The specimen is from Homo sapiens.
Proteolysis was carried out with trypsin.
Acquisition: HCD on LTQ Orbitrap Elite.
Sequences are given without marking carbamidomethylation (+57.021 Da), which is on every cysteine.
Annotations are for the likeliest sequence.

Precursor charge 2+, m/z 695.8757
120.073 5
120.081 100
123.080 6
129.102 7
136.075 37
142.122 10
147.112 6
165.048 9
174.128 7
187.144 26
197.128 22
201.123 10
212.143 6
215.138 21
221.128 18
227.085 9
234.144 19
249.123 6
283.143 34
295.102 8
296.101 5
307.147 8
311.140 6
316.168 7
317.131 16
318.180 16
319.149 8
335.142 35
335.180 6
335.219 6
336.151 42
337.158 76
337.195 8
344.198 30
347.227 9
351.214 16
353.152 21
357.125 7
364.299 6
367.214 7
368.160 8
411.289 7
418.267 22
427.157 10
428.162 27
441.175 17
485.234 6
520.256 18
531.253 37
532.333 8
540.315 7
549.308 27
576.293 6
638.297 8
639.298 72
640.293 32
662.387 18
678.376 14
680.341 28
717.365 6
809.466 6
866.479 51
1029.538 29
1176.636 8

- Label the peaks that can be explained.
  120.08 → immonium F
129.10 → y1-H2O
136.08 → immonium Y
147.11 → y1
187.14 → a2
197.13 → b2-H2O
215.14 → b2
234.14 → y2
316.17 → int. LMA
318.18 → int. GFL
344.20 → b3-H2O
347.23 → y3
368.16 → int. FYG
418.27 → y4
549.31 → y5
662.39 → y6
809.47 → y7
866.48 → y8
1029.54 → y9

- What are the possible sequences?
  * LTFYGFLMALSK: 99%

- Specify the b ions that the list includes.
  b2.

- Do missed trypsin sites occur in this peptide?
  No missed cleavages.

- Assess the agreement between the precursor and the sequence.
  Expected m/z 695.8756; deviation +0.1 ppm.

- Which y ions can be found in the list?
  y1, y2, y3, y4, y5, y6, y7, y8 and y9.